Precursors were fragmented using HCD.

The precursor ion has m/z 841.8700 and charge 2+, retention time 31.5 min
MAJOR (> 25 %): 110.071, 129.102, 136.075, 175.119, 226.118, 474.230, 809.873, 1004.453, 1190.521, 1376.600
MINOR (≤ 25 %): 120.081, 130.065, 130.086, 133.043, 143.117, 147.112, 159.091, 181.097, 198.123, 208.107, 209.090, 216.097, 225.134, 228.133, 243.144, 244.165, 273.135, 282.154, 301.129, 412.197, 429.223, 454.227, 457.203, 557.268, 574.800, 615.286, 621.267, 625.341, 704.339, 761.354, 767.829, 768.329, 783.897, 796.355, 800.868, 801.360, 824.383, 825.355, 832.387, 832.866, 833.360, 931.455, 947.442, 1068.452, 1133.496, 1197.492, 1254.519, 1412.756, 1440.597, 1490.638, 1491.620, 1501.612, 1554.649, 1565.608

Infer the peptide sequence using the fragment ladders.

The neutral mass of the precursor (m/z 841.8700, 2+) is 1681.725 Da.

Reading from the C-terminal end, the y series starts at water plus a proton (19.018):
y1 175.119: +156.101 = R
y 474.230: +299.111 = a stretch that the mass alone does not identify
y 621.267: +147.037 = M(+15.99)
y 768.329: +147.062 = F
y 825.355: +57.026 = G
y 1068.452: +243.097 = a gap (could be D + Q, or E + N, or G + W, in either order)
y 1197.492: +129.040 = E
y 1254.519: +57.027 = G
y 1440.597: +186.078 = W
y 1554.649: +114.052 = N
The whole peptide (MH+) lies 128.08 above the last y ion, matching K

b series read N-terminus first; origin at a proton (1.007):
b2 243.144: +242.137 = a gap (could be E + L/I, or K + N, in either order)
b3 429.223: +186.079 = W
b 615.286: +186.063 = a gap (could be W, or A + D, or E + G, in either order)

Partial sequence: KNWGE<243.097>GFM(ox)<299.111>R.

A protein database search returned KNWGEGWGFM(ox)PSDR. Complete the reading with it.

The gap of 243.097 is GW, calculated 243.101.
The gap of 299.111 is PSD, calculated 299.112.
Peptide mass: 1681.731 Da (calculated).

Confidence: very high, 99%
Interpreted peaks: y1 = 175.12 | y4 = 474.23 | y5 = 621.27 | y6 = 768.33 | y7 = 825.36 | y9 = 1068.45 | y10 = 1197.49 | y11 = 1254.52 | y12 = 1440.60 | y13 = 1554.65 | b2 = 243.14 | b3 = 429.22 | b5 = 615.29 | y4-NH3 = 457.20 | y5-CH4SO = 557.27 | y6-CH4SO = 704.34 | y7-CH4SO = 761.35 | y9-CH4SO = 1004.45 | y10-CH4SO = 1133.50 | y11-CH4SO = 1190.52 | y12-CH4SO = 1376.60 | y13-CH4SO = 1490.64 | b2-H2O = 225.13 | b2-NH3 = 226.12 | b3-NH3 = 412.20 | parent-CH4SO++ = 809.87 | parent-H2O++ = 832.87 | parent-NH3++ = 833.36 | NW-CO internal = 273.14 | NW internal = 301.13 | immonium F = 120.08 | immonium W = 159.09